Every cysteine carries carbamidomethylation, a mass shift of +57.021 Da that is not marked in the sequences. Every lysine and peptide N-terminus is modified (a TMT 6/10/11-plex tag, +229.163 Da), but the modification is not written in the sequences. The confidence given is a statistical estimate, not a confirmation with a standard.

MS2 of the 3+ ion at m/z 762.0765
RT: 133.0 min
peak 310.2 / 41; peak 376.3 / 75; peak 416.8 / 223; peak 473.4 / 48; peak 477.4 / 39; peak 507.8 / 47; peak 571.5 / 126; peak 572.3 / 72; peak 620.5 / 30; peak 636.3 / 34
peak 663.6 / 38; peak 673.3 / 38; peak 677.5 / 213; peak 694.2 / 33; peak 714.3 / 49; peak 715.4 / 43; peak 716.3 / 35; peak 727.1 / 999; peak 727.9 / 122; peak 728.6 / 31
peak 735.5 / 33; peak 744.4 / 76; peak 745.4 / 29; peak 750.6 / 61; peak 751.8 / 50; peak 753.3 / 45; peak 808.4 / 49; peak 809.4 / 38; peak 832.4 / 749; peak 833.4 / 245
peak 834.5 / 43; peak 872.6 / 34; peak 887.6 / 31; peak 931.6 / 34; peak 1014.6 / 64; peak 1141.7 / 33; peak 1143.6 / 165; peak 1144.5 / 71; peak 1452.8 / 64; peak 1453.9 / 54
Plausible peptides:
  QEDAPMIEPLVPEETK 99%
Molecular formula: C95[13C]8H168N20[15N]2O33S | Share of listed intensity explained: 76% | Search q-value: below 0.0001 | Source protein: Band 4.1-like protein 3 (EPB41L3, Q9Y2J2) | Position in protein: 770-785 | Species: Homo sapiens | Observed mass: 2283.208 Da | Order not shown by the fragments: Q1-A4, P5-I7, P9-L10
Ions assigned: 376.3 -> y1, 416.8 -> y5 2+, 477.4 -> y2, 571.5 -> y8 2+, 673.3 -> b4, 677.5 -> b10 2+, 727.1 -> b11 2+, 735.5 -> y4, 753.3 -> b5-NH3, 832.4 -> y5, 833.4 -> y5 isotope, 931.6 -> y6, 1014.6 -> b7, 1141.7 -> y8, 1143.6 -> b8, 1144.5 -> b8 isotope, 1452.8 -> b11, 1453.9 -> b11 isotope

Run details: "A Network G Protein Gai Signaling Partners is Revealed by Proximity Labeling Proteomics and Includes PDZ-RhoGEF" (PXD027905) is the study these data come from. Material from Homo sapiens was analysed. The protease used was trypsin. Mass spectrometer: Orbitrap Fusion. Fragmentation method: CID. The fragment scans are low resolution (about ±0.5 m/z).